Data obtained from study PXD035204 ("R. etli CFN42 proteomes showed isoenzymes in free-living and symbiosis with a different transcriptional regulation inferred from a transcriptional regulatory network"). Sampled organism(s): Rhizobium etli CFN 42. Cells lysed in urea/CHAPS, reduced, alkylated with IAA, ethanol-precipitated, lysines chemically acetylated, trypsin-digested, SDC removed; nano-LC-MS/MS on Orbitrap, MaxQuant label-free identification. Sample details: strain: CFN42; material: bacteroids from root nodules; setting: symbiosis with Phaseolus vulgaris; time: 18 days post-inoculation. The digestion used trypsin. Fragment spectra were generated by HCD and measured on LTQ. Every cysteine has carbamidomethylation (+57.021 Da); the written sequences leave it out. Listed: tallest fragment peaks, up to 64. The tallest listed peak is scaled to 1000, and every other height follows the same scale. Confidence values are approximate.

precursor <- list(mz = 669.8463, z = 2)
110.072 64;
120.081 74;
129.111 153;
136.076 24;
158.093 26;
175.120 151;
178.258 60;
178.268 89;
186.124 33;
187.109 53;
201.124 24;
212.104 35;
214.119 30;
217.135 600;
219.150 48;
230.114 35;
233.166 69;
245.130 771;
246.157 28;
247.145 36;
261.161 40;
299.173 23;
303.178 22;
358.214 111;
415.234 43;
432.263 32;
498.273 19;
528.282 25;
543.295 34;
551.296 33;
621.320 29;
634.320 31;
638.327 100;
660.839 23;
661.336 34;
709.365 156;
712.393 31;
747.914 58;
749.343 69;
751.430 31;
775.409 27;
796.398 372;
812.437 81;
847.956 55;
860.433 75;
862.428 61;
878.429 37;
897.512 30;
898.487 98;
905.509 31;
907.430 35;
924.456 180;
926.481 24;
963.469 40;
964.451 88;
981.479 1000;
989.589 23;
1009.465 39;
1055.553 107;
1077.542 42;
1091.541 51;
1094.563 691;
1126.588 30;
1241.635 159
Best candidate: PFIGQSASTFQR
Probability: 99%
Runners-up: -
Modified residues: none
Formula: C60H91N17O18
Mass error: +3.9 ppm
Matched intensity: 74%
Source protein: Phosphopentomutase (deoB, Q2KDR4)
Position in protein: 215-226
Organism: Rhizobium etli
Measured neutral mass: 1337.678 Da
Residues the ladder does not order: T9-F10
Annotation: immonium F (120.081) | y1-NH3 (158.093) | y1 (175.120) | a2 (217.135) | int FI-CO (233.166) | b2 (245.130) | int FI (261.161) | int IGQ (299.173) | y2 (303.178) | b3 (358.214) | b4 (415.234) | b5 (543.295) | y4 (551.296) | y11++ (621.320) | y5 (638.327) | precursor-H2O++ (660.839) | precursor-NH3++ (661.336) | y6 (709.365) | y7 (796.398) | y8-NH3 (907.430) | y8 (924.456) | y9-H2O (963.469) | y9-NH3 (964.451) | y9 (981.479) | y10-NH3 (1077.542) | y10 (1094.563) | y11 (1241.635)